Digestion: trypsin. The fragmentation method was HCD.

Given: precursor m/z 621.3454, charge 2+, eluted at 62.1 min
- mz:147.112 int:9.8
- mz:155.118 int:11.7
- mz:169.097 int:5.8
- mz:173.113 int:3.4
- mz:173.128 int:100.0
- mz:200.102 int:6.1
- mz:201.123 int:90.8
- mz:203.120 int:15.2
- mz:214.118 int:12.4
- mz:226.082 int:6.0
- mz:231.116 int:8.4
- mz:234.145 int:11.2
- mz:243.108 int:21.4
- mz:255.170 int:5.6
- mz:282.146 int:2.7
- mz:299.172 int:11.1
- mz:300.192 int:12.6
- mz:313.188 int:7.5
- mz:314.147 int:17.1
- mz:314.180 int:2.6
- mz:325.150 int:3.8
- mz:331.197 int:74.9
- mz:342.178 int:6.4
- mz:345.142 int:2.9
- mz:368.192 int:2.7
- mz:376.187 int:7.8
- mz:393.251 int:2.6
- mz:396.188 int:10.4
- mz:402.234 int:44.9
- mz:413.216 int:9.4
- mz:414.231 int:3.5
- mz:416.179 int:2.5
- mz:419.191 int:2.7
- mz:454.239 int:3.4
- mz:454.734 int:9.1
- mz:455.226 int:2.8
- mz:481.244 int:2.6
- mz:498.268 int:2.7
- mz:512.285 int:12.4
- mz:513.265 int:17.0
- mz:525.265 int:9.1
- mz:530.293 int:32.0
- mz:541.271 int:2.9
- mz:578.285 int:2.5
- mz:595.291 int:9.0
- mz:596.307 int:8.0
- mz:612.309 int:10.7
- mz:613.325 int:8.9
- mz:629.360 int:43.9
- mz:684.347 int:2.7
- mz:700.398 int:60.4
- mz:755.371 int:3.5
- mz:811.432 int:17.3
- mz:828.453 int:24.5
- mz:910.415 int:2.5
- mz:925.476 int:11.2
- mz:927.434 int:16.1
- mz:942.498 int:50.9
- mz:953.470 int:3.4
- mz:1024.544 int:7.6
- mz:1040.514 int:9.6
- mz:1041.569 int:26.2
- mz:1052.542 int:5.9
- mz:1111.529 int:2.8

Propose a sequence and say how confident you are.
SLVNQAVQAPSK - very high

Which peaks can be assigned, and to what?
147.11	y(1)
169.10	internal-AP
173.13	a(2)
200.10	internal-QA
201.12	b(2)
214.12	internal-VN
234.15	y(2)
243.11	internal-NQ
299.17	internal-QAV
300.19	b(3)
313.19	y(3)-18
314.15	internal-NQA
331.20	y(3)
342.18	internal-VNQ
402.23	y(4)
413.22	internal-VNQA
414.23	b(4)
512.29	y(5)-18
513.27	y(5)-17
525.27	b(5)-17
530.29	y(5)
596.31	b(6)-17
613.33	b(6)
629.36	y(6)
700.40	y(7)
811.43	y(8)-17
828.45	y(8)
925.48	y(9)-17
942.50	y(9)
1024.54	y(10)-17
1041.57	y(10)

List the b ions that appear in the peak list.
b2, b3, b4 and b6.